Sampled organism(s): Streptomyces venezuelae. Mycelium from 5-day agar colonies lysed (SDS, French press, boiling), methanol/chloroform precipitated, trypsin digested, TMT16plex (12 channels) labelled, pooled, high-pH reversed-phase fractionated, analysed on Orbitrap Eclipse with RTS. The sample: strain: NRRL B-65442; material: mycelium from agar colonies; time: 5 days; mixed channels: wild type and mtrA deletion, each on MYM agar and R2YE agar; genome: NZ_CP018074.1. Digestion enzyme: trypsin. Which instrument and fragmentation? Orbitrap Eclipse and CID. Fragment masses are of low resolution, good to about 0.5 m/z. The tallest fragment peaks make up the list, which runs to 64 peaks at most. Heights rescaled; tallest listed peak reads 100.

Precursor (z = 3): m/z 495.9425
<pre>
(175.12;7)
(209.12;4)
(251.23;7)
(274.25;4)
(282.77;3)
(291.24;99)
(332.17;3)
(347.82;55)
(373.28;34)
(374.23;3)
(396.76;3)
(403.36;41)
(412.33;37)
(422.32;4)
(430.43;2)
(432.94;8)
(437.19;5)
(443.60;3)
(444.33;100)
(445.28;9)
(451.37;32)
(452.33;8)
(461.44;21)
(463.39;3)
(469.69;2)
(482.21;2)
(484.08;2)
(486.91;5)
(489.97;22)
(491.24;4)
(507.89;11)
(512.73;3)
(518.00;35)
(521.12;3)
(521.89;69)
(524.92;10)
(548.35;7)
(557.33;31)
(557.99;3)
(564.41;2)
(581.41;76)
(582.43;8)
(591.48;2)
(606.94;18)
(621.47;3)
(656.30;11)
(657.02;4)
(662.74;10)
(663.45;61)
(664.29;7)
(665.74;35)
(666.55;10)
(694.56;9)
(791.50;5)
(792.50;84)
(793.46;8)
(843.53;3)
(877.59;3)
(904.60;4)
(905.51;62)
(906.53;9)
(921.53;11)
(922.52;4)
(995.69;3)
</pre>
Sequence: (tmtpro)-WGDEIHAVVR - 99%
Modifications: a TMTpro tag on the N-terminus
Molecular formula: C61[13C]7H105N17[15N]2O18
Explained intensity: 72%
Bonds covered: 9 of 9
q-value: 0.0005
From protein: Glutamine--fructose-6-phosphate aminotransferase [isomerizing] (glmS, A0A5P2AQ86)
Residues: 429-438
Species: Streptomyces venezuelae
Neutral mass: 1484.806 Da
Stretches of unproven order: none
Interpreted peaks: 175.12 (y(1)), 274.25 (y(2)), 373.28 (y(3)), 444.33 (y(4)), 581.41 (y(5)), 291.24 (y(5)^2+), 694.56 (y(6)), 347.82 (y(6)^2+), 412.33 (y(7)^2+), 995.69 (y(9)), 491.24 (b(1)), 548.35 (b(2)), 663.45 (b(3)), 792.50 (b(4)), 905.51 (b(5)), 521.89 (b(6)^2+), 557.33 (b(7)^2+), 606.94 (b(8)^2+), 656.30 (b(9)^2+), 564.41 (y(5)-NH3), 921.53 (y(8)-NH3), 463.39 (a(1)), 374.23 (y(3) isotope), 445.28 (y(4) isotope), 582.43 (y(5) isotope), 664.29 (b(3) isotope), 793.46 (b(4) isotope), 906.53 (b(5) isotope), 922.52 (y(8)-NH3 isotope)